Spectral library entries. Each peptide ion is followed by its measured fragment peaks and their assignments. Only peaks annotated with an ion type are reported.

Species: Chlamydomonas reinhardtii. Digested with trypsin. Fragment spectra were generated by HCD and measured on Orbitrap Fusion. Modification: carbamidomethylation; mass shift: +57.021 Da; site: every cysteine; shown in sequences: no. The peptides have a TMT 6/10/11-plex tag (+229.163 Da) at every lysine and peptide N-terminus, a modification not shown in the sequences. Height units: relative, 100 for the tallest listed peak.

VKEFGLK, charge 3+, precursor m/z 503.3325
peak_mz 120.081; I 7; ion immonium F / peak_mz 230.170; I 100; ion cleaved tag / peak_mz 301.244; I 18; ion a(1) / peak_mz 329.239; I 23; ion b(1) / peak_mz 343.750; I 20; ion b(2) 2+
peak_mz 376.275; I 61; ion y(1) / peak_mz 408.274; I 60; ion b(3) 2+ / peak_mz 481.811; I 30; ion b(4) 2+ / peak_mz 489.367; I 23; ion y(2) / peak_mz 497.331; I 15; ion parent-H2O 3+
peak_mz 497.662; I 19; ion parent-NH3 3+ / peak_mz 510.318; I 30; ion b(5) 2+ / peak_mz 546.383; I 52; ion y(3) / peak_mz 566.865; I 18; ion b(6) 2+ / peak_mz 590.379; I 73; ion y(6) 2+
peak_mz 693.453; I 50; ion y(4) / peak_mz 805.474; I 8; ion y(5)-NH3 / peak_mz 822.493; I 25; ion y(5) / peak_mz 1132.721; I 8; ion b(6)
Confidence in the match: confident

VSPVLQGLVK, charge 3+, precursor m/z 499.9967
peak_mz 101.071; I 2; ion immonium Q / peak_mz 143.118; I 3; ion int(GL-CO) / peak_mz 158.092; I 1; ion int(QG-CO) / peak_mz 171.112; I 1; ion int(GL) / peak_mz 186.088; I 4; ion int(QG)
peak_mz 230.171; I 6; ion cleaved tag / peak_mz 238.176; I 1; ion y(2) 2+ / peak_mz 242.150; I 7; ion int(LQ) / peak_mz 299.172; I 6; ion int(LQG) / peak_mz 301.245; I 1; ion a(1)
peak_mz 329.238; I 6; ion b(1) / peak_mz 376.276; I 47; ion y(1) / peak_mz 398.262; I 3; ion b(2)-H2O / peak_mz 416.271; I 19; ion b(2) / peak_mz 475.345; I 60; ion y(2)
peak_mz 495.314; I 1; ion b(3)-H2O / peak_mz 513.321; I 2; ion b(3) / peak_mz 584.399; I 15; ion a(4) / peak_mz 588.429; I 13; ion y(3) / peak_mz 612.393; I 100; ion b(4)
peak_mz 645.451; I 56; ion y(4) / peak_mz 697.483; I 7; ion a(5) / peak_mz 725.477; I 36; ion b(5) / peak_mz 756.484; I 11; ion y(5)-NH3 / peak_mz 773.510; I 11; ion y(5)
peak_mz 853.535; I 6; ion b(6) / peak_mz 886.592; I 2; ion y(6) / peak_mz 893.525; I 2; ion b(7)-NH3 / peak_mz 910.558; I 20; ion b(7) / peak_mz 1023.642; I 2; ion b(8)
Confidence in the match: confident

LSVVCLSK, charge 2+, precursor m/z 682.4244
peak_mz 230.170; I 100; ion cleaved tag / peak_mz 315.260; I 21; ion a(1) / peak_mz 343.255; I 35; ion b(1) / peak_mz 376.276; I 44; ion y(1) / peak_mz 430.289; I 13; ion b(2)
peak_mz 463.306; I 26; ion y(2) / peak_mz 529.359; I 27; ion b(3) / peak_mz 576.389; I 15; ion y(3) / peak_mz 628.427; I 40; ion b(4) / peak_mz 673.422; I 13; ion parent-H2O 2+
peak_mz 673.909; I 11; ion parent-NH3 2+ / peak_mz 736.423; I 35; ion y(4) / peak_mz 760.461; I 7; ion a(5) / peak_mz 788.458; I 21; ion b(5) / peak_mz 835.497; I 31; ion y(5)
peak_mz 901.538; I 11; ion b(6) / peak_mz 934.566; I 16; ion y(6) / peak_mz 1021.597; I 44; ion y(7)
Confidence in the match: confident